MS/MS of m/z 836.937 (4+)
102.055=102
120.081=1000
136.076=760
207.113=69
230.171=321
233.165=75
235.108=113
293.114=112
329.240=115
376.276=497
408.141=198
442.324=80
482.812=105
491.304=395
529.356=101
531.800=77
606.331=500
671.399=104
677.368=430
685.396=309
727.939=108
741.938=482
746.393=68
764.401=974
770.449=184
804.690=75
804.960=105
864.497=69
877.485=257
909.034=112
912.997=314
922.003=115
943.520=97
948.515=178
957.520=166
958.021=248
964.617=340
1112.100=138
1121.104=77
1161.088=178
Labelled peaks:
376.28,y1 +K[TMT6plex]
491.30,y2 +D
606.33,y3 +D
677.37,y4 +A
764.40,y5 +S
877.49,y6 +L
329.24,b1 +[TMT6plex]-V
442.32,b2 +L
529.36,b3 +S
531.80,b7^2+
685.40,b10^2+ +PPL
741.94,b11^2+ +I
770.45,b12^2+ +G
922.00,b15^2+ +SES
957.52,b16^2+ +A
1161.09,b19^2+ +YED
746.39,y5-H2O
964.62,b7-H3PO4
482.81,b7-H3PO4^2+
804.96,b13-H2O^2+
913.00,b15-H2O^2+
948.52,b16-H2O^2+
1112.10,b19-H3PO4^2+
207.11,int(AY-CO)
235.11,int(AY)
293.11,int(YE)
408.14,int(YED)
102.06,imm E
120.08,imm F
136.08,imm Y
230.17,tag ion
958.02,b16^2+ M+1
Sequence: [TMT6plex]-VLSPLRS[Phospho]PPLIGSESAYEDFLSADDK[TMT6plex] (very likely, 85%); alternatively [TMT6plex]-VLS[Phospho]PLRSPPLIGSESAYEDFLSADDK[TMT6plex] (long shot, 15%)
Monoisotopic mass: 3343.6995 Da; Matched intensity: 93%; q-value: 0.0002; Protein's organism: Rattus norvegicus; Observed mass: 3343.719 Da

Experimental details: Source species: Rattus norvegicus. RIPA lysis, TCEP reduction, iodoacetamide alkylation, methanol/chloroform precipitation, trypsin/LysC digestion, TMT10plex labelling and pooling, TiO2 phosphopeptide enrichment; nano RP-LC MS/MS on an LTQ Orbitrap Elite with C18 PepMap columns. Sample details: strain: INS-1E; material: cell lysate; medium: Krebs-Ringer bicarbonate HEPES buffer; extract: TiO2 phosphopeptide-enriched; multiplexed conditions: high glucose 16.7 mM and low glucose 2.5 mM at 5, 30 and 60 min. Enzyme: trypsin. Mass spectrometer used: LTQ Orbitrap Elite.